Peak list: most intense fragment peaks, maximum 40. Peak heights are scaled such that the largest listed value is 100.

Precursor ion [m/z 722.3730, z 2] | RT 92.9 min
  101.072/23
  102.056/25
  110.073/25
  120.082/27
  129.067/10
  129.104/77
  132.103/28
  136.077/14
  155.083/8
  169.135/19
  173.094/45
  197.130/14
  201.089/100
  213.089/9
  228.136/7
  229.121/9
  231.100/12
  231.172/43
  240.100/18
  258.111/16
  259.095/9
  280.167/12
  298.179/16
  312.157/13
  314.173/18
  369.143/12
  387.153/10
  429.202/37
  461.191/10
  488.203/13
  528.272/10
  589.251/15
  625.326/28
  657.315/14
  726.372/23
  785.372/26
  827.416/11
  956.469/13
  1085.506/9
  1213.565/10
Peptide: AELDPVTTEEQVL
Confidence: high, 99%
PTMs: none | Elemental formula: C62H102N14O25 | Monoisotopic mass: 1442.7141 Da | Precursor mass error: +12.0 ppm | Cleavages seen: 10 of 12 | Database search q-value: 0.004 | Protein match: Mitofusin-2 (MFN2, O95140) | Protein positions: 64-76 | Species: Homo sapiens | Neutral mass: 1442.731 Da
Fragment annotation:
201.09  b2
173.09  a2
231.17  y2
429.20  b4
625.33  b6
132.10  y1
102.06  immonium E
101.07  immonium Q
726.37  b7
169.14  internal PV-CO
314.17  b3
240.10  internal EQ-H2O
298.18  internal PVT
258.11  internal EQ
197.13  internal PV
657.32  internal PVTTEE
956.47  b9
312.16  internal DPV
488.20  internal TEEQ
231.10  internal TE
369.14  internal EEQ-H2O
280.17  internal PVT-H2O
827.42  b8
1213.57  b11
461.19  internal TTEE
528.27  internal PVTTE
387.15  internal EEQ
259.10  internal EE
213.09  internal DP
229.12  internal LD
1085.51  b10
228.14  internal QV

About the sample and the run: Taxon: Homo sapiens. Conditions of this sample: strain: HAP1; material: cultured cells; extract: HLA class I immunopeptides (W6/32 immunoprecipitation). No protease digestion was performed before the peptides were measured. The spectra come from Q Exactive HF, and fragmentation was by HCD.